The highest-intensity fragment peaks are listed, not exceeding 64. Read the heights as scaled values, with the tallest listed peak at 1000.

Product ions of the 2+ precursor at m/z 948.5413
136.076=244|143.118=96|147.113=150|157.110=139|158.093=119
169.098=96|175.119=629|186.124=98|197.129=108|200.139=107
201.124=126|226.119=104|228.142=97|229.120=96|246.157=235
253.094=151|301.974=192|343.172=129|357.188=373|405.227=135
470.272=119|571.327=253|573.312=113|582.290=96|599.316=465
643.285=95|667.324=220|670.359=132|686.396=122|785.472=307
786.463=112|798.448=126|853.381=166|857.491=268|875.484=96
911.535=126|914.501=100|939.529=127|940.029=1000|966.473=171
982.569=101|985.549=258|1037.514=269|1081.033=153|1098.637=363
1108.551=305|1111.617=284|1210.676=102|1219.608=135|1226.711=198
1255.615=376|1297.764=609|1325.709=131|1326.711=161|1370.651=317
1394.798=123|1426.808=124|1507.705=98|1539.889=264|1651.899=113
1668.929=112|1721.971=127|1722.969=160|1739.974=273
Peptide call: RAELEAKLAEVLAAANAR - secure
Mods: none
Formula: C81H142N26O26
Backbone bonds with an ion: 15 of 17
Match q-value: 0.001
Precursor neutral mass: 1895.068 Da
Stretches of unproven order: A14-N16
Matched peaks:
| m/z | ion |
|---|---|
| 157.110 | y1-H2O |
| 158.093 | y1-NH3 |
| 175.119 | y1 |
| 200.139 | int AK |
| 201.124 | int EV-CO |
| 228.142 | b2 |
| 229.120 | int EV |
| 246.157 | y2 |
| 343.172 | y3-NH3 |
| 357.188 | b3 |
| 470.272 | b4 |
| 573.312 | y6 |
| 582.290 | b5-NH3 |
| 599.316 | b5 |
| 670.359 | b6 |
| 686.396 | y7 |
| 785.472 | y8 |
| 798.448 | b7 |
| 911.535 | b8 |
| 914.501 | y9 |
| 939.529 | p-H2O++ |
| 940.029 | p-NH3++ |
| 982.569 | b9 |
| 985.549 | y10 |
| 1098.637 | y11 |
| 1111.617 | b10 |
| 1210.676 | b11 |
| 1226.711 | y12 |
| 1297.764 | y13 |
| 1394.798 | b13 |
| 1426.808 | y14 |
| 1539.889 | y15 |
| 1651.899 | y16-NH3 |
| 1668.929 | y16 |
| 1721.971 | b17 |
| 1722.969 | y17-NH3 |
| 1739.974 | y17 |

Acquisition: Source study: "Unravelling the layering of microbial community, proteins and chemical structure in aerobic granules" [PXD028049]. Conditions of this sample: organism: microbial community (aerobic granular sludge); extract: cation exchange resin layer extraction, protein. The protease used was trypsin. Run on Q Exactive HF.